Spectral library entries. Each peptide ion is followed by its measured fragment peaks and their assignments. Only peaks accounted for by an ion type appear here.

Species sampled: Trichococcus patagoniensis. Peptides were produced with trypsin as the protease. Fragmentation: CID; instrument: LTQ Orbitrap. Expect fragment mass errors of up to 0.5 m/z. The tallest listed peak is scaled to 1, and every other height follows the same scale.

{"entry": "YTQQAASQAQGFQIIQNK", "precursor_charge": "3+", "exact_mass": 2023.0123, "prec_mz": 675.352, "peak_list": [[389.15, 0.147, "y3+"], [474.19, 0.065, "y8++"], [475.12, 0.100, "b9++"], [502.20, 0.320, "y4+"], [567.62, 0.098, "b11++"], [574.00, 0.089, "y10++"], [615.20, 0.112, "y5+"], [637.96, 0.115, "y11++"], [663.21, 1.000, "b6+"], [664.23, 0.076, "b6+ 13C"], [716.69, 0.079, "y13++"], [743.27, 0.160, "y6+"], [752.39, 0.150, "y14++"], [761.69, 0.856, "b14++"], [860.35, 0.108, "b8-H2O+"], [880.45, 0.048, "y16++"], [939.30, 0.098, "b17++"], [947.30, 0.275, "y8+"], [949.33, 0.160, "b9+"], [1077.36, 0.071, "b10+"]]}
Certainty: 99%

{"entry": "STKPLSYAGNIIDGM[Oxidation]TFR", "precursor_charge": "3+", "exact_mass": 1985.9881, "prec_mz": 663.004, "peak_list": [[322.11, 0.057, "y2+"], [557.75, 0.108, "b11-H2O++"], [566.70, 0.333, "b11++"], [614.39, 0.119, "b6+ or b12-H2O++"], [623.20, 0.140, "b12++"], [627.35, 0.297, "y5+"], [680.58, 0.270, "b13++"], [742.25, 0.594, "y6+"], [777.18, 0.312, "b7+"], [855.26, 1.000, "y7+"], [905.40, 0.023, "b9+"], [906.66, 0.083, "b17++"], [968.39, 0.074, "y8+"], [1132.26, 0.112, "b11+"]]}
Certainty: 99%

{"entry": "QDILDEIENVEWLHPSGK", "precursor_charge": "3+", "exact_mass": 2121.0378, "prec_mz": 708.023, "peak_list": [[370.14, 0.107, "y4-H2O+"], [388.12, 0.216, "y4+"], [453.12, 0.085, "b4-NH3+"], [525.17, 0.114, "y5+"], [567.20, 0.114, "b5-H2O+"], [638.52, 0.119, "y6+"], [648.35, 0.070, "y11++"], [769.27, 0.375, "y13++"], [818.16, 0.098, "y14-H2O++ or y14-NH3++"], [826.92, 1.000, "y14++"], [859.01, 0.203, "b14-H2O++"], [883.66, 0.244, "y15++"], [940.09, 0.187, "y16++"], [953.45, 0.040, "y8+"], [1166.57, 0.048, "y10+"], [1167.74, 0.022, "y10+ 13C"], [1280.44, 0.125, "b11-H2O+"]]}
Certainty: 99%

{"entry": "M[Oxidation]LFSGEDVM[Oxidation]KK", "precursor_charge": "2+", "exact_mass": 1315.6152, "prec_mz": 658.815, "peak_list": [[233.09, 0.154, "a2+"], [260.88, 0.249, "b2+"], [408.20, 0.288, "b3+"], [521.18, 0.211, "y4+"], [528.67, 0.348, "y9++"], [618.26, 0.512, "y5-H2O+"], [636.13, 0.246, "y5+"], [649.80, 0.444, "precursor-H2O++"], [765.23, 0.126, "y6+"], [796.11, 0.184, "b7+"], [822.46, 0.213, "y7+"], [823.43, 0.069, "y7+ 13C"], [891.36, 0.108, "y8-H2O+"], [909.31, 0.925, "y8+"], [910.22, 0.182, "y8+ 13C"], [1042.25, 0.126, "b9+"], [1056.38, 1.000, "y9+"], [1057.54, 0.054, "y9+ 13C"], [1170.34, 0.101, "b10+"]]}
Certainty: 99%

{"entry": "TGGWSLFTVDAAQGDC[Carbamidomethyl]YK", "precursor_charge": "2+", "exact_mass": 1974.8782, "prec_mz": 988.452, "peak_list": [[401.81, 0.022, "b4+"], [574.00, 0.047, "a6+"], [602.03, 0.078, "b6+"], [642.18, 0.282, "y5+"], [721.25, 0.026, "a7+"], [731.07, 0.126, "b7-H2O+"], [748.89, 0.086, "b7+"], [770.27, 0.181, "y6+"], [841.23, 0.240, "y7+"], [912.12, 0.291, "y8+"], [931.11, 0.265, "b9-H2O+"], [949.11, 0.261, "b9+"], [1027.06, 1.000, "y9+"], [1027.93, 0.062, "y9+ 13C"], [1064.01, 0.203, "b10+"], [1117.43, 0.067, "b11-H2O+"], [1126.43, 0.175, "y10+"], [1206.16, 0.210, "b12+"], [1227.22, 0.601, "y11+"], [1374.38, 0.665, "y12+"], [1470.51, 0.030, "y13-NH3+"], [1487.46, 0.199, "y13+"], [1488.29, 0.029, "y13+ 13C"], [1574.45, 0.174, "y14+"], [1829.59, 0.075, "b17+"]]}
Certainty: 99%